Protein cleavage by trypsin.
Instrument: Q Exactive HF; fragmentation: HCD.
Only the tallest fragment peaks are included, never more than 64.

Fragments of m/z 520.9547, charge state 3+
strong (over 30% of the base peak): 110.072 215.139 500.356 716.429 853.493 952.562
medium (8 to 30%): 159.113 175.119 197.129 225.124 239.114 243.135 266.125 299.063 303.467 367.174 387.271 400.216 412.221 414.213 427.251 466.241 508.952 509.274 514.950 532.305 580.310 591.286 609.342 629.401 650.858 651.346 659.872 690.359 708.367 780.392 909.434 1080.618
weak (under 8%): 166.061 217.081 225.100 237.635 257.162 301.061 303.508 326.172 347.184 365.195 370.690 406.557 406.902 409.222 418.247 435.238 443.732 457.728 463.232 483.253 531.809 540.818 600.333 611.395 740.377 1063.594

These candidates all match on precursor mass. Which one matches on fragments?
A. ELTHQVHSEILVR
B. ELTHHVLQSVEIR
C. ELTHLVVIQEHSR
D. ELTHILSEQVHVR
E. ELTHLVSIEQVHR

The answer is A, ELTHQVHSEILVR.

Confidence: high
Peak annotations: {"110.072": "imm H", "175.119": "y1", "215.139": "a2", "217.081": "internal SE", "225.100": "internal HS", "225.124": "b2-H2O", "239.114": "internal TH", "243.135": "b2", "257.162": "y2-NH3", "266.125": "internal HQ", "326.172": "b3-H2O", "365.195": "internal HQV", "367.174": "internal THQ", "387.271": "y3", "414.213": "b7-H2O^2", "418.247": "y7-H2O^2", "427.251": "y7^2", "457.728": "b8-H2O^2", "463.232": "b4-H2O", "466.241": "internal THQV", "500.356": "y4", "514.950": "prec-H2O^3", "531.809": "y9-H2O^2", "532.305": "y9-NH3^2", "540.818": "y9^2", "591.286": "b5-H2O", "600.333": "y10-H2O^2", "609.342": "y10^2", "611.395": "y5-H2O", "629.401": "y5", "650.858": "y11-H2O^2", "651.346": "y11-NH3^2", "659.872": "y11^2", "690.359": "b6-H2O", "708.367": "b6", "716.429": "y6", "853.493": "y7", "952.562": "y8", "1063.594": "y9-NH3", "1080.618": "y9"}